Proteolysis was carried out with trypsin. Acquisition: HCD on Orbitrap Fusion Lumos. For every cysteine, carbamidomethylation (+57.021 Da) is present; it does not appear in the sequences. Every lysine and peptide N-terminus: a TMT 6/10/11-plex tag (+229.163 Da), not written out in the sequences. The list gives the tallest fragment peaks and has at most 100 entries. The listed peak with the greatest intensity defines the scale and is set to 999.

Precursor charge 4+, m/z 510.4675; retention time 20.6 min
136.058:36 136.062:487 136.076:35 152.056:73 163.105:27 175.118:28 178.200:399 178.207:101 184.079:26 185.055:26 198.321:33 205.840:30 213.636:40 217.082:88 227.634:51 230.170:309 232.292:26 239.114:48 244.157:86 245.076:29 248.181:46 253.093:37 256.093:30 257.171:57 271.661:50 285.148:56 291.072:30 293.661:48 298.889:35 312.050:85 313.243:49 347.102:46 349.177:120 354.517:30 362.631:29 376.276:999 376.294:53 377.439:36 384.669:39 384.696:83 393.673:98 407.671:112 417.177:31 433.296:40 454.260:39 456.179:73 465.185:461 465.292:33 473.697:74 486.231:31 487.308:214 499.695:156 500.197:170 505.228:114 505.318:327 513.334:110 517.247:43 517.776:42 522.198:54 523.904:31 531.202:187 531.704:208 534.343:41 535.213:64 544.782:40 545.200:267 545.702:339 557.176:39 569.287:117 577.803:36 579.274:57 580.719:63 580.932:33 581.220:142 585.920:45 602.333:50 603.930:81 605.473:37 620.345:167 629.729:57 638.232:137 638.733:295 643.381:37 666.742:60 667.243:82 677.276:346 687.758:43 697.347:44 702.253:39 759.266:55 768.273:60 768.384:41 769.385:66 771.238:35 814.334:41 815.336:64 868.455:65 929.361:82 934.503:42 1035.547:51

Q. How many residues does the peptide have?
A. It contains 14 residues.

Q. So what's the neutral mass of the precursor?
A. It is 2037.841 Da, since (m/z − 1.00728) × 4 gives that value.

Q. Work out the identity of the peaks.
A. 230.17 = intact tag, 244.16 = y2-H2O^2, 347.10 = int. DCA, 376.28 = y1, 407.67 = b5^2, 456.18 = b6-H2O^2, 465.19 = b6^2, 487.31 = y2-H2O, 505.23 = b2, 505.32 = y2, 545.20 = b7^2, 545.70 = b7^2 iso1, 580.72 = b8^2, 602.33 = y3-H2O, 620.35 = y3, 638.23 = b9^2, 666.74 = b10^2, 667.24 = b10^2 iso1, 677.28 = b4, 814.33 = b5, 929.36 = b6

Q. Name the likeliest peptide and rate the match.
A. {"CDGDHDCADGSDEK": 0.99}

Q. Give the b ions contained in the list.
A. b2, b4, b5, b6, b7, b8, b9 and b10.

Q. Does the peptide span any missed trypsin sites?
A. Zero.